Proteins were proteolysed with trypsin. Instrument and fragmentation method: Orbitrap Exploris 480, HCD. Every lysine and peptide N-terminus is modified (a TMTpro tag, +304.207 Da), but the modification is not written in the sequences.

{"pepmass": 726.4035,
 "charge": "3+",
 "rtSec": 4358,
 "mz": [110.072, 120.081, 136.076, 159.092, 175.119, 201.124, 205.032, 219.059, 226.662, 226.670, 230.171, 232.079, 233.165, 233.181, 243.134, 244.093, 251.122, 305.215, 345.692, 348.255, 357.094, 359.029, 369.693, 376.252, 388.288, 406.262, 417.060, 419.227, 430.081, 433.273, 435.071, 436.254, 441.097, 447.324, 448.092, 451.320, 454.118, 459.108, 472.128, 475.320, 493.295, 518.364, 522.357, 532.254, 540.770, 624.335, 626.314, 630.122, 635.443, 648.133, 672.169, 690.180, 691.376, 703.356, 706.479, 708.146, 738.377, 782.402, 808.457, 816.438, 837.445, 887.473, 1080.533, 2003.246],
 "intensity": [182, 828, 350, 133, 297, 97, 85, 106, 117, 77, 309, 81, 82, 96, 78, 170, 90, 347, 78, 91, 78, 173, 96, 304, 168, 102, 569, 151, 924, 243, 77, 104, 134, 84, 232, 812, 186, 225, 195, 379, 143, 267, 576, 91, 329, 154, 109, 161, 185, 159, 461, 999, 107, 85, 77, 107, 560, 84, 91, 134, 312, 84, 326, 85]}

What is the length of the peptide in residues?
14 residues long.

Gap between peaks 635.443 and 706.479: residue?
A difference of 71.036 is observed; it matches alanine (A), residue mass 71.037.

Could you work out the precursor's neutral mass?
(m/z − 1.00728) × 3 = 2176.189 Da.

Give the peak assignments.
imm(F) at 120.081, y1 at 451.320, y2 at 522.357, b4 at 738.377, cleaved tag at 305.215, b7 at 1080.533, b5 at 837.445, y3 at 635.443, b3 at 624.335, b2 at 493.295, b1 at 406.262, y4 at 706.479

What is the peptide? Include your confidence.
TSMNVNEIFMAIAK
Estimated probability: 95%
Close rivals: none

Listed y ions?
y1, y2, y3 and y4.

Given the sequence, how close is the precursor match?
Expected m/z 726.4033; deviation +0.2 ppm.

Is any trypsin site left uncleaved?
No missed cleavages.

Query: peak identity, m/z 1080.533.
Peak m/z 1080.533 -> b7: the first 7 residues (TSMNVNE), charge 1+.